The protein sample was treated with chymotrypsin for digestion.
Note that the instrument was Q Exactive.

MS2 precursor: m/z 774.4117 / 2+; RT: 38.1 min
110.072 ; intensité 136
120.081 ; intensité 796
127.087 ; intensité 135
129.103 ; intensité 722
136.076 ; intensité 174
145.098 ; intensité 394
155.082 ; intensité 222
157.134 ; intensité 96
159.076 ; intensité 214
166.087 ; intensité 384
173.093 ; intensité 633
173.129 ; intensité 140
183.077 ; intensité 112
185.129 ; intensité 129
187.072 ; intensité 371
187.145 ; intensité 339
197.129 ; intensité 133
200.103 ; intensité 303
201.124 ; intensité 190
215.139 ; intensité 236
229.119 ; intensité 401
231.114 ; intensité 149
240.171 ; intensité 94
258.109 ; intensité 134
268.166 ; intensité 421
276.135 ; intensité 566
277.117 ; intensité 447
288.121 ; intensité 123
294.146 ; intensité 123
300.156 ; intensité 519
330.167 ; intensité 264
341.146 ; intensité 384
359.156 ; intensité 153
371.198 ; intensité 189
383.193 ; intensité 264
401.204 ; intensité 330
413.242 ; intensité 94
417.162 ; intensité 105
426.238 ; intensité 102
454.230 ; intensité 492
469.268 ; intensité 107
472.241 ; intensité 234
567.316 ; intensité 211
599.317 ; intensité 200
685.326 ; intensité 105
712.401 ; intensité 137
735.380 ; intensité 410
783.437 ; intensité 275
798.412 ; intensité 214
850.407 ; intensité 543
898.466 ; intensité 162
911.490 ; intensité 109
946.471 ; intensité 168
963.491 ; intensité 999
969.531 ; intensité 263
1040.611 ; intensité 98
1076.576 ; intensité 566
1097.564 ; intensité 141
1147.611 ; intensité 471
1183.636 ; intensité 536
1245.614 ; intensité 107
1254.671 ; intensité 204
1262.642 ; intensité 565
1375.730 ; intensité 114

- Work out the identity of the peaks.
  166.087	y(1)
294.146	y(2)
735.380	y(6)
850.407	y(7)
963.491	y(8)
1076.576	y(9)
1147.611	y(10)
1262.642	y(11)
1375.730	y(12)
173.093	b(2)
401.204	b(4)
472.241	b(5)
969.531	b(9)
1183.636	b(11)
1254.671	b(12)
276.135	y(2)-H2O
277.117	y(2)-NH3
946.471	y(8)-NH3
1245.614	y(11)-NH3
155.082	b(2)-H2O
268.166	b(3)-H2O
383.193	b(4)-H2O
454.230	b(5)-H2O
567.316	b(6)-H2O
145.098	a(2)
157.134	int(AL-CO)
159.076	int(DA-CO)
185.129	int(AL)
187.072	int(DA)
187.145	int(TI-CO)
197.129	int(TI-H2O)
200.103	int(AQ)
201.124	int(ID-CO)
215.139	int(TI)
229.119	int(ID)
300.156	int(IDA)
330.167	int(TID)
413.242	int(IDAL)
120.081	imm(F)

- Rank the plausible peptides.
  ATIDALIDRVDAQF [99%]

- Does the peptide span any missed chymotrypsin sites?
  Missed sites: 1, after L6.

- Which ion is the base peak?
  At m/z 963.491 the ion is y(8), which denotes the last 8 residues (IDRVDAQF), charge 1+.

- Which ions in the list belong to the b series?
  b2, b4, b5, b9, b11 and b12.